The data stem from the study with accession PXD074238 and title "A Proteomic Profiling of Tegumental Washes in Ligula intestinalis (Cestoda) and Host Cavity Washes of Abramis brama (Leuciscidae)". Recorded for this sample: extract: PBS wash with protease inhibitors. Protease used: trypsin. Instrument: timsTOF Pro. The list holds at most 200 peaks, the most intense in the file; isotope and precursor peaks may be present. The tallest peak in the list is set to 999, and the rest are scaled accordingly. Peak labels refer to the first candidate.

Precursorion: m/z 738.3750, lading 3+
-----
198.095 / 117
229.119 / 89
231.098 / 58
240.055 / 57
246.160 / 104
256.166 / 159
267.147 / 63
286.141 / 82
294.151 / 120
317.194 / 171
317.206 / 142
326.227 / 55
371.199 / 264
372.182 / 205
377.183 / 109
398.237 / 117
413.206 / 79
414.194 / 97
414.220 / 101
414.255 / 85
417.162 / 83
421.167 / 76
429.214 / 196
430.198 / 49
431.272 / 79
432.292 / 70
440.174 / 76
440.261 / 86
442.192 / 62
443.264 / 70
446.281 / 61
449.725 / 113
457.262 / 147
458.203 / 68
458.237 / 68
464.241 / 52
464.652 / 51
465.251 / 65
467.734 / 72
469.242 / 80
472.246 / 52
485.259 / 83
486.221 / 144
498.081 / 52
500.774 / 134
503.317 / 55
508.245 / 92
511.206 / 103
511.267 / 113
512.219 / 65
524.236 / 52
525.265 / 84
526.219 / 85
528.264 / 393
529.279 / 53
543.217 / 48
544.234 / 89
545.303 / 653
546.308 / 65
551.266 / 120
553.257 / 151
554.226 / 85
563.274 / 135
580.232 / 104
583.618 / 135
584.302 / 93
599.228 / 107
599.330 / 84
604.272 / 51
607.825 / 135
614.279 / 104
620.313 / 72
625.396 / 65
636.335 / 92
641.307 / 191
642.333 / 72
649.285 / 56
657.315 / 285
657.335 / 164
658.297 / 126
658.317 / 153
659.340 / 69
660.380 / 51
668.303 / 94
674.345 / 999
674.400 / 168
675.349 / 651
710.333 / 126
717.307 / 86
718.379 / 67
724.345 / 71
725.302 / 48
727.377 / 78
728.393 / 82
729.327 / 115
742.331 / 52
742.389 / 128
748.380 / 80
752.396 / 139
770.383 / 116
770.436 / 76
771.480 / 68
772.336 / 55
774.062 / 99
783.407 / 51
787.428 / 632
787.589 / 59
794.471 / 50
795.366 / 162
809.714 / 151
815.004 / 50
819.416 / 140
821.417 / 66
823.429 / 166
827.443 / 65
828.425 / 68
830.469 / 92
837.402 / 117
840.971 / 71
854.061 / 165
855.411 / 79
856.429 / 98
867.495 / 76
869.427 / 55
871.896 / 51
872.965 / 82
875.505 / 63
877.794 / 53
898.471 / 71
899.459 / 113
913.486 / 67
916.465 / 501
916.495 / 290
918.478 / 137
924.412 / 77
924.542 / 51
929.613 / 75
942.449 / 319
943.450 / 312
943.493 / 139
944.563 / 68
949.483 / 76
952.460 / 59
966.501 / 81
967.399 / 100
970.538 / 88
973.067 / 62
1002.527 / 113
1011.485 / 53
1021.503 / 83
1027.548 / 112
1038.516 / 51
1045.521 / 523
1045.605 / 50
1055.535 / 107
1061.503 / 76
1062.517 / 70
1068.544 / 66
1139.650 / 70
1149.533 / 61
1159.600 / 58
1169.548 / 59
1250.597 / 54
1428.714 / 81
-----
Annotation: y2 +AR (246.16), y3 +A (317.19), y5 +DL (545.30), y6 +E (674.35), y7 +I (787.43), y8 +E (916.47), y9 +E (1045.52), y11^2 +IL (636.34), b6 (657.32), b9 +LGD (942.45), b10 +I (1055.54), y8-18 (898.47), y8-17 (899.46), y8-18^2 (449.73), y14-17^2 (770.38), b7-18 (752.40), b10-17 (1038.52), internal LAA (256.17), internal LGD (286.14), internal ILEE (485.26), y5 isotope (546.31), b6 isotope (658.32), y6 isotope (675.35), b9 isotope (943.45)
Proposed peptide: LSQQAELGDILEEIEDLAAR
Conf.: 0.99
Chemical formula: C94H157N25O36; Calculated monoisotopic mass: 2212.1223 Da; Matched intensity: 33%; Bonds covered: 10 of 19; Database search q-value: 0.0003